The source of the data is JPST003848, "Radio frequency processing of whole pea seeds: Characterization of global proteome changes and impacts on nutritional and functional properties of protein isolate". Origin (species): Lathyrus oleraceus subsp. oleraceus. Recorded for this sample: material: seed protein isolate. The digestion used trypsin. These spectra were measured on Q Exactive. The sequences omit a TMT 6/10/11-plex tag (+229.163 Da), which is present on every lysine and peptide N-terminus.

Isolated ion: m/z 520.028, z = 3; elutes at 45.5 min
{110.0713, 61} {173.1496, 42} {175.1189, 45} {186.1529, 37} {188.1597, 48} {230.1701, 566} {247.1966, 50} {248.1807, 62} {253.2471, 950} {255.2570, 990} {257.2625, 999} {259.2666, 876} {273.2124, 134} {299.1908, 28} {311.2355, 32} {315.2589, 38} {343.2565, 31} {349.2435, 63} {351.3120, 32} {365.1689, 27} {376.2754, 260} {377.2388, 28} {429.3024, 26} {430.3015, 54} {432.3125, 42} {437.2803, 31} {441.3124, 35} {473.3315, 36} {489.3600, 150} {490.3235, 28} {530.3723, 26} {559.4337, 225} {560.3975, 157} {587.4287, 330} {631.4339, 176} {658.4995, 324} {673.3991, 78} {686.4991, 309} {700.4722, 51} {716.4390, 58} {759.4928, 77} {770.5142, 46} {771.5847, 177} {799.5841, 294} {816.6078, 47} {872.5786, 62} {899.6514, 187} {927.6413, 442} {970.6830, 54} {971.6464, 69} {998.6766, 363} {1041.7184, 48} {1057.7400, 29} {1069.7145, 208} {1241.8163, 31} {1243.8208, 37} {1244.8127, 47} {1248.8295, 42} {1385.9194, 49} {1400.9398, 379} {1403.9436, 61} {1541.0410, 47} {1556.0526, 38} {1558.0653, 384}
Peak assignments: y1 at 376.2754; y2 at 489.3600; y3 at 560.3975; y4 at 631.4339; y5 at 759.4928; y6 at 872.5786; y7 at 971.6464; b1 at 587.4287; b2 at 686.4991; b3 at 799.5841; b4 at 927.6413; b5 at 998.6766; b6 at 1069.7145; a1 at 559.4337; a2 at 658.4995; a3 at 771.5847; a4 at 899.6514; a5 at 970.6830; a6 at 1041.7184; p at 1558.0653; intact tag at 230.1701
Likeliest peptide: KVLQAALK
How sure: confident, 99%
Other candidates: -
Modifications: only the fixed ones | Theoretical neutral mass: 1557.0586 Da | Matched intensity: 45% | Backbone bonds with an ion: 7 of 7 | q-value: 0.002 | Protein: p54 protein (p54, O49927) | Protein positions: 238-245 | Measured neutral mass: 1557.062 Da | Residues the ladder does not order: none